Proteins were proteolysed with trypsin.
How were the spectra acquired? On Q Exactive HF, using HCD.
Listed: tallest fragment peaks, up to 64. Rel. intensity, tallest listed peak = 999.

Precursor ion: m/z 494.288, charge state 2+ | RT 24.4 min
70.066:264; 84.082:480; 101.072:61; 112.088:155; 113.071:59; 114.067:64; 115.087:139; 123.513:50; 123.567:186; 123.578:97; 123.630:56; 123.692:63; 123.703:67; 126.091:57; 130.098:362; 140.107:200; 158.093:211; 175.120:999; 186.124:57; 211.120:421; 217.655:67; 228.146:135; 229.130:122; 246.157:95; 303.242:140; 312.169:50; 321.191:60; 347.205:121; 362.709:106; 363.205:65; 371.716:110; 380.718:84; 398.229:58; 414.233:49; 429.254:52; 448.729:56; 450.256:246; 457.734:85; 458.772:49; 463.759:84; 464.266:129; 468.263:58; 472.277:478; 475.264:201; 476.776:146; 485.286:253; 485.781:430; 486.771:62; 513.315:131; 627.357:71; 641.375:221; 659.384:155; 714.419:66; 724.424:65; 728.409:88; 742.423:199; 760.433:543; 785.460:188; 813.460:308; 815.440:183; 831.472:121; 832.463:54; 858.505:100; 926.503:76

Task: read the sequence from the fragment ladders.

The neutral mass is 986.561 Da for the 2+ precursor at m/z 494.288.

y ladder as read from the C-terminus, with water plus a proton (19.018) as the base:
y1 175.120: +156.102 = R
y2 246.157: +71.037 = A
y3 347.205: +101.048 = T
y4 475.264: +128.059 = Q
y 659.384: +184.120 = a gap that may be A + L/I (this step gives no order)
y 760.433: +101.049 = T
Going from the last y ion to the whole peptide (MH+): 227.14 = a gap that may be A + R, or L/I + N, or Q + V (this step gives no order)

Reading from the N-terminal end, the b series starts at a proton (1.007):
b2 228.146: +227.139 = a gap that may be A + R, or L/I + N, or Q + V (this step gives no order)
b 513.315: +285.169 = residues left unassigned
b 641.375: +128.060 = Q
b 742.423: +101.048 = T
b 813.460: +71.037 = A
MH+ - H2O - last b ion: 156.10 = R

These steps get as far as [227.139 Da]T[184.120 Da]QTAR, leaving the gaps open.

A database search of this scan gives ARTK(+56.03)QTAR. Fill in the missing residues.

227.139 = AR (calculated 227.138)
184.120 = K(+56.03) (calculated 184.121)
Calculated mass 986.562 Da; observed 986.561 Da.

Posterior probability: 0.90
Fragment annotation: 175.12: y1, 246.16: y2, 347.21: y3, 475.26: y4, 659.38: y5, 760.43: y6, 380.72: y6²⁺, 458.77: y7²⁺, 228.15: b2, 513.32: b4, 641.38: b5, 321.19: b5²⁺, 742.42: b6, 371.72: b6²⁺, 813.46: b7, 158.09: y1-NH3, 229.13: y2-NH3, 450.26: y7-NH3²⁺, 211.12: b2-NH3, 312.17: b3-NH3, 362.71: b6-H2O²⁺, 363.21: b6-NH3²⁺, 398.23: b7-H2O²⁺, 785.46: a7, 485.29: p-H2O²⁺, 485.78: p-NH3²⁺, 414.23: TK(+56.03)Q internal, 101.07: immonium Q, 112.09: immonium R-NH3